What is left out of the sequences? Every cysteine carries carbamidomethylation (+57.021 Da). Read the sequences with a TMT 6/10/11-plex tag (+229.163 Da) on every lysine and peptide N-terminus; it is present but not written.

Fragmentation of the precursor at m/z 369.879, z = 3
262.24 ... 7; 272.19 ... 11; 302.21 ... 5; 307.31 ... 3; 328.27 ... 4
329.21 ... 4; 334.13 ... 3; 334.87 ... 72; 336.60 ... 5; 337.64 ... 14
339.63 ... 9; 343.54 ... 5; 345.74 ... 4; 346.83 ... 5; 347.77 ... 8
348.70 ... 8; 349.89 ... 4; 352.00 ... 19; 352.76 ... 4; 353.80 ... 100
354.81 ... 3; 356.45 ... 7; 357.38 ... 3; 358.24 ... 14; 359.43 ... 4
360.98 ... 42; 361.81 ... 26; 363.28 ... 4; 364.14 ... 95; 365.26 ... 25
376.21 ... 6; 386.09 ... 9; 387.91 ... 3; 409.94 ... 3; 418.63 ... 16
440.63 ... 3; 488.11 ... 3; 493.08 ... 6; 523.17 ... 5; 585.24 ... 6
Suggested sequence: QLNHNPR, fairly high
Modified residues: only the fixed ones
Elemental formula: C44[13C]4H79N16[15N]O13
Calculated mass: 1106.6148 Da
Matched intensity: 28%
Backbone bonds with an ion: 4 of 6
Source protein: Probable ATP-dependent RNA helicase DHX40 (Dhx40, Q6PE54)
Position in protein: 368-374
Precursor neutral mass: 1106.615 Da
Residues whose order the peaks leave open: L2-N3, P6-R7
Fragment matches: 272.19 [y2 +PR], 386.09 [y3 +N], 523.17 [y4 +H], 358.24 [b1 +Q], 585.24 [b3 +LN], 418.63 [b5²⁺ +HN], 364.14 [precursor-H2O³⁺], 359.43 [b1 isotope]

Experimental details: The specimen is from Mus musculus. The protease used was trypsin. Fragment ions were generated by CID. Expect fragment mass errors of up to 0.5 m/z.